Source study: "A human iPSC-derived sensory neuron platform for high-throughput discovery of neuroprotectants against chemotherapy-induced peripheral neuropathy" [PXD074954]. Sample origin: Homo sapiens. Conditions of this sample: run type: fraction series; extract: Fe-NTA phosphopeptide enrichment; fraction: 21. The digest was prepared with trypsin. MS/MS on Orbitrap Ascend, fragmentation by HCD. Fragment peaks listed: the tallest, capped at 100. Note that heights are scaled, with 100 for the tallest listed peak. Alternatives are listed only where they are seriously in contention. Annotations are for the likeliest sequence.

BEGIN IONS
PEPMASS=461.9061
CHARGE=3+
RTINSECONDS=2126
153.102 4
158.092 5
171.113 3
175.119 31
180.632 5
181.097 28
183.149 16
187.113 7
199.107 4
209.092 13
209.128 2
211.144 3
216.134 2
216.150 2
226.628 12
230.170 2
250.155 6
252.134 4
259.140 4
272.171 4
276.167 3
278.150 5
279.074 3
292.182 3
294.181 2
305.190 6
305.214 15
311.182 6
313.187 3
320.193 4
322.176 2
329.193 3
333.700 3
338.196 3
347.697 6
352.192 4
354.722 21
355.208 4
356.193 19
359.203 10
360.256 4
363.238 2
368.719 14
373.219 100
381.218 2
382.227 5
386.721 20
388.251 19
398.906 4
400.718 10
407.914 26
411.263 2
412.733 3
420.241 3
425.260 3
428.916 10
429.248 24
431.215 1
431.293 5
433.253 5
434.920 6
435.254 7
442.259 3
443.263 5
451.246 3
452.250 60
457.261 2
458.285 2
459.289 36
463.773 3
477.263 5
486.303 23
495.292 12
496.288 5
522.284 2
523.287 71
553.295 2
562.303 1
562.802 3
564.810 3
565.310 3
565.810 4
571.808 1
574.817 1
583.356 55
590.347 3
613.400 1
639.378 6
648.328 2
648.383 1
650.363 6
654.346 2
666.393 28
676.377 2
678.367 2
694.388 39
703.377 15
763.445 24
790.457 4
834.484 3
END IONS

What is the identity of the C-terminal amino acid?
Arginine (R).

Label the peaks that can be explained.
y1 +R = 175.119; y2 +T = 276.167; y3 +P = 373.219; y3++ = 187.113; y4 +I = 486.303; y5 +P = 583.356; y5++ = 292.182; y7++ +PT[+79.9663] = 431.215; b1 +[+304.2071]-M[+15.9949] = 452.250; b2 +A = 523.287; y1-NH3 = 158.092; y2-NH3 = 259.140; y3-H2O = 355.208; y3-NH3 = 356.193; y6-H3PO4 = 666.393; y6-H3PO4++ = 333.700; y7-H3PO4 = 763.445; y7-H3PO4++ = 382.227; y8-H3PO4 = 834.484; b2-CH4SO = 459.289; b4-H3PO4 = 703.377; a2 = 495.292; precursor-H3PO4+++ = 429.248; PT-CO internal = 171.113; PT-H2O internal = 181.097; PI-CO internal = 183.149; PT internal = 199.107; PI internal = 211.144; PT[+79.9663] internal = 279.074; cleaved tag = 305.214

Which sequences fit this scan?
1) [+304.2071]-M[+15.9949]APT[+79.9663]PIPTR (99%)

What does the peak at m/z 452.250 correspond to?
Ion b1 is the peak at m/z 452.250: the first residue (M), charge 1+.

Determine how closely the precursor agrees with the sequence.
The mass error is +0.8 ppm, as the calculated m/z is 461.9057.